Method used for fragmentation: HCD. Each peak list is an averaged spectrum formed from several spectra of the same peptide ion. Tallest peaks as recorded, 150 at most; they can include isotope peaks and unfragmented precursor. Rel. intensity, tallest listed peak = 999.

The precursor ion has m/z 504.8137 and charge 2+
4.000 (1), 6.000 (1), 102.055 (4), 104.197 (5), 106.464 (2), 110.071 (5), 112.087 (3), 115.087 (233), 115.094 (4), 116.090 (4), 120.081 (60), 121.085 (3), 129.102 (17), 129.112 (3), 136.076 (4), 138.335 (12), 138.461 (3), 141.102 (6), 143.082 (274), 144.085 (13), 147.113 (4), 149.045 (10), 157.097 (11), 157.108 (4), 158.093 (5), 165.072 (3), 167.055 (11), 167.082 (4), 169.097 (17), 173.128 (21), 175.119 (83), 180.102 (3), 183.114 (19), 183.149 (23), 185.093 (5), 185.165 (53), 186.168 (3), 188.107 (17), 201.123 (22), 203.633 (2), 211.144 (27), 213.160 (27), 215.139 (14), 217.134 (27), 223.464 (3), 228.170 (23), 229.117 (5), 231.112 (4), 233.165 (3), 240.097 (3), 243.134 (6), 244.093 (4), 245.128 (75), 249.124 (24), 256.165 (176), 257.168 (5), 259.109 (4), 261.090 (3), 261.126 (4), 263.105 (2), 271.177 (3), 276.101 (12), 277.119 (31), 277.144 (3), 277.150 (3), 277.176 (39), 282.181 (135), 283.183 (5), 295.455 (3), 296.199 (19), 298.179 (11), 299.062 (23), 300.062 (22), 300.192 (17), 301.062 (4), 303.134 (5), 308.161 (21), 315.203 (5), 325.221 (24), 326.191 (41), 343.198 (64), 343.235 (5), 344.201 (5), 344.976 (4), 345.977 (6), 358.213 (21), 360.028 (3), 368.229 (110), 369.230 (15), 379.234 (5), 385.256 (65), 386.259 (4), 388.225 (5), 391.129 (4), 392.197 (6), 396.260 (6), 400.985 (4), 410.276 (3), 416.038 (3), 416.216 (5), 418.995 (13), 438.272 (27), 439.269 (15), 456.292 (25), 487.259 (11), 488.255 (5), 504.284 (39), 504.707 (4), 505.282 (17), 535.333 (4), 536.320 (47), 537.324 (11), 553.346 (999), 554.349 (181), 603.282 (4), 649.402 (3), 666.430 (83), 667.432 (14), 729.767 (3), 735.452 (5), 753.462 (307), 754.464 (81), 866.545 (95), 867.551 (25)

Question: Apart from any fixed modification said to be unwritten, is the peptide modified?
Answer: Yes, the peptide bears carbamylation on the N-terminus.

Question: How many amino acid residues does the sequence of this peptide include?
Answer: Residues: 9.

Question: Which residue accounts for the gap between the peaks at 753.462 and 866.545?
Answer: Subtraction gives 113.083, which matches the residue mass of leucine or isoleucine (L/I) (113.084).

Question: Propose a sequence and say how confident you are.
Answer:
1) [Carbamyl]-VISLPAPLR (0.99)

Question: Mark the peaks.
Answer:
  175.119 y1
  385.256 y3
  277.176 y5++
  666.430 y6
  753.462 y7
  866.545 y8
  143.082 b1
  256.165 b2
  343.198 b3
  157.108 y1-H2O
  158.093 y1-NH3
  271.177 y2-NH3
  368.229 y3-NH3
  439.269 y4-NH3
  536.320 y5-NH3
  649.402 y6-NH3
  735.452 y7-H2O
  438.272 b4-H2O
  115.087 a1
  228.170 a2
  315.203 a3
  141.102 int(PA-CO)
  169.097 int(PA)
  173.128 int(IS-CO)
  183.114 int(IS-H2O)
  183.149 int(LP-CO)
  201.123 int(IS)
  211.144 int(LP)
  282.181 int(LPA)
  298.179 int(SLP)
  379.234 int(LPAP)
  112.087 imm. R-NH3
  129.112 imm. R
  116.090 a1 isotope
  144.085 b1 isotope
  257.168 b2 isotope
  283.183 int(LPA) isotope
  344.201 b3 isotope
  369.230 y3-NH3 isotope
  386.259 y3 isotope
  537.324 y5-NH3 isotope
  667.432 y6 isotope
  754.464 y7 isotope
  867.551 y8 isotope

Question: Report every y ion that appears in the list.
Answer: y1, y3, y5, y6, y7 and y8.